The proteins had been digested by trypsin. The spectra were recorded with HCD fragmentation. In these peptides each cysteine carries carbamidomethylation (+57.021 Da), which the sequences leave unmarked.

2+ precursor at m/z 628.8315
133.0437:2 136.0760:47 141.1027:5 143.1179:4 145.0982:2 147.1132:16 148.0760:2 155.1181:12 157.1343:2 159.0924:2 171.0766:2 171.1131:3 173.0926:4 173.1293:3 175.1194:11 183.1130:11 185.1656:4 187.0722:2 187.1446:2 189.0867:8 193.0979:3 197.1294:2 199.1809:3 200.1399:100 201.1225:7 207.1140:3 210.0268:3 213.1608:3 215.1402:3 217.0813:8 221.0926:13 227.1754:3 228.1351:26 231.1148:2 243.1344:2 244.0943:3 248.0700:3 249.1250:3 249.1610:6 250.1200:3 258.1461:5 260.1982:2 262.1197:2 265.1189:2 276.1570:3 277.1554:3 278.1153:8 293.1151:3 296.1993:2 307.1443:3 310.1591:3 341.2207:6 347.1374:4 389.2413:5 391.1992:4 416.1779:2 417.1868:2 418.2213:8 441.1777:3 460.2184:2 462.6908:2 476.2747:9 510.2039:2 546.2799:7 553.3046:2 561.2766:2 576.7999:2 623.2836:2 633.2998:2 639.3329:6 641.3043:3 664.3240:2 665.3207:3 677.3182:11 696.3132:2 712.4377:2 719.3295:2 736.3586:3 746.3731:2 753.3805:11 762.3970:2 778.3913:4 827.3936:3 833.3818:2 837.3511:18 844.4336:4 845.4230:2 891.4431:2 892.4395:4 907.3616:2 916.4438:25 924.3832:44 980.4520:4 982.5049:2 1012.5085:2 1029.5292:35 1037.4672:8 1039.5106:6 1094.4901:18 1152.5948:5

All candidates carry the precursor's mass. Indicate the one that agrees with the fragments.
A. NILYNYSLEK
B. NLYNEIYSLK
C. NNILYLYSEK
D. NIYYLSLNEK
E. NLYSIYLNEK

NILYNYSLEK, choice A. The counts of b and y ions that match are 10 for A, 5 for B, 3 for C, 5 for D and 5 for E.

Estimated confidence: 99%
Peak identities: [(147.1132, "y1 +K"), (276.1570, "y2 +E"), (389.2413, "y3 +L"), (476.2747, "y4 +S"), (639.3329, "y5 +Y"), (753.3805, "y6 +N"), (916.4438, "y7 +Y"), (1029.5292, "y8 +L"), (228.1351, "b2 +NI"), (341.2207, "b3 +L"), (258.1461, "y2-H2O"), (736.3586, "y6-NH3"), (1012.5085, "y8-NH3"), (200.1399, "a2"), (173.1293, "SL-CO internal"), (183.1130, "SL-H2O internal"), (199.1809, "IL-CO internal"), (201.1225, "SL internal"), (215.1402, "LE-CO internal"), (227.1754, "IL internal"), (243.1344, "LE internal"), (249.1610, "LY-CO internal"), (250.1200, "YN-CO internal"), (277.1554, "LY internal"), (278.1153, "YN internal"), (391.1992, "LYN internal"), (441.1777, "YNY internal"), (136.0760, "Y immonium")]